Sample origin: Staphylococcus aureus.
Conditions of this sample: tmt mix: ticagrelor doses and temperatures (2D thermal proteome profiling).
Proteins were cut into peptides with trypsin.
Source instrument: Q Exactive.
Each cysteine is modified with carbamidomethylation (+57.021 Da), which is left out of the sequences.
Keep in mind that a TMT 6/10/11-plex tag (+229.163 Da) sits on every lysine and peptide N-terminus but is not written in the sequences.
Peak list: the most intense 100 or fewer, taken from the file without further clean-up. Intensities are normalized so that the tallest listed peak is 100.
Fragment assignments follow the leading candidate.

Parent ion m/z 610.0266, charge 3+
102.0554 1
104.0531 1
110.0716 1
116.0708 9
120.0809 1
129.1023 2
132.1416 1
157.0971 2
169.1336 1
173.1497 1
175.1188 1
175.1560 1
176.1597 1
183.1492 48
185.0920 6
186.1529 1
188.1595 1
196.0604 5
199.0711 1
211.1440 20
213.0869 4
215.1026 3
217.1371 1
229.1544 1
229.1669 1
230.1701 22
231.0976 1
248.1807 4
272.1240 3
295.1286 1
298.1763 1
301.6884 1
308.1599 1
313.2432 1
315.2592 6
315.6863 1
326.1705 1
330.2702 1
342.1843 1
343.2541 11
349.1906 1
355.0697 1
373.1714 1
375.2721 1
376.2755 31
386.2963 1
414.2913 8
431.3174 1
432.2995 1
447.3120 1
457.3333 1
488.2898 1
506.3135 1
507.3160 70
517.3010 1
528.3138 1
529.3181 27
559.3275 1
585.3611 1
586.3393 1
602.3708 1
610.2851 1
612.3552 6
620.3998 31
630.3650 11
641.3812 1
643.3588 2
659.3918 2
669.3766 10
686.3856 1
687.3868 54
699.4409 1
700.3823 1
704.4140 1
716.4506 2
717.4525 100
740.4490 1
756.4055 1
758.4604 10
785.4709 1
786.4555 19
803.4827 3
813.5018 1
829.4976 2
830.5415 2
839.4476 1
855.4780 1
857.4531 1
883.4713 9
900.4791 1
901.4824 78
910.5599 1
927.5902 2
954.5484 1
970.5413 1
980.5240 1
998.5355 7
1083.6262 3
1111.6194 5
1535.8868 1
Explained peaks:
m/z 376.2755: y1
m/z 507.3160: y2
m/z 620.3998: y3
m/z 717.4525: y4
m/z 830.5415: y5
m/z 927.5902: y6
m/z 343.2541: b1
m/z 414.2913: b2
m/z 529.3181: b3
m/z 630.3650: b4
m/z 687.3868: b5
m/z 786.4555: b6
m/z 901.4824: b7
m/z 998.5355: b8
m/z 1111.6194: b9
m/z 699.4409: y4-H2O
m/z 910.5599: y6-NH3
m/z 641.3812: y10-H2O^2
m/z 612.3552: b4-H2O
m/z 669.3766: b5-H2O
m/z 883.4713: b7-H2O
m/z 980.5240: b8-H2O
m/z 315.2592: a1
m/z 386.2963: a2
m/z 602.3708: a4
m/z 659.3918: a5
m/z 758.4604: a6
m/z 970.5413: a8
m/z 1083.6262: a9
m/z 129.1023: int(GV-CO)
m/z 157.0971: int(GV)
m/z 183.1492: int(PL-CO)
m/z 185.0920: int(DP-CO)
m/z 211.1440: int(PL)
m/z 213.0869: int(DP)
m/z 215.1026: int(VD)
m/z 272.1240: int(GVD)
m/z 326.1705: int(DPL)
m/z 342.1843: int(PLM)
m/z 373.1714: int(DTGV)
m/z 104.0531: Imm-M
m/z 230.1701: whole tag
Matches:
  IADTGVDPLPLMK - 99%
Monoisotopic mass: 1827.0582 Da
Precursor error: -0.1 ppm
Share of listed intensity explained: 91%
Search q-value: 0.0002
Measured neutral mass: 1827.058 Da
Order not shown by the fragments: none